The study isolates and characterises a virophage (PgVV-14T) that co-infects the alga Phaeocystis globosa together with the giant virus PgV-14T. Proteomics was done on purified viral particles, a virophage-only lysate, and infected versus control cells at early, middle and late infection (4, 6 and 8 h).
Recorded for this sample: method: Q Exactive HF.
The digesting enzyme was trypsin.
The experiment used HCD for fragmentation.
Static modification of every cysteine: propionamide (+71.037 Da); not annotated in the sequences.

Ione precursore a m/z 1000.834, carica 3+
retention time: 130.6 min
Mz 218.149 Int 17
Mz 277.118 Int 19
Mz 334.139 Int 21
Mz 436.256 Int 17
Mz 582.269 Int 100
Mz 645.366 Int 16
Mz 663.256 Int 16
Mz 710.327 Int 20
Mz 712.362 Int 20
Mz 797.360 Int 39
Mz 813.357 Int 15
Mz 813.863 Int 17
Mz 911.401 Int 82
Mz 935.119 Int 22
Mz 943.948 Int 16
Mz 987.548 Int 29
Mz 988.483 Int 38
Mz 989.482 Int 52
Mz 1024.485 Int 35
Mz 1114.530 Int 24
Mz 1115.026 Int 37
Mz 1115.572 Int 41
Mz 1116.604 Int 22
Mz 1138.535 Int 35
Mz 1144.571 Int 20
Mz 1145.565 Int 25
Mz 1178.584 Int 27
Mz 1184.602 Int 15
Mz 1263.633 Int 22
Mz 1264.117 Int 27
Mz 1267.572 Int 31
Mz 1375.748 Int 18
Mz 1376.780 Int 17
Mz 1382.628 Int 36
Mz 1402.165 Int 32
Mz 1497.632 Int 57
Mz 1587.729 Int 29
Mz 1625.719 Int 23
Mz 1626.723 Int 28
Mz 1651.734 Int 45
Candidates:
#1 VVFEGLKGGLDFLKDDENINSQP[Oxidation]FM[Oxidation]R - 70%
Neutral mass: 2999.480 Da
Labelled peaks: 277.118: int FE; 334.139: int FEG; 582.269: y4; 645.366: b6; 710.327: y5; 797.360: y6; 813.357: y13^2+; 813.863: y13^2+ isotope; 911.401: y7; 1024.485: y8; 1114.530: y19^2+; 1115.026: y19^2+ isotope; 1138.535: y9; 1178.584: y20^2+; 1263.633: y22^2+; 1267.572: y10; 1375.748: b13; 1382.628: y11; 1497.632: y12; 1625.719: y13; 1626.723: y13 isotope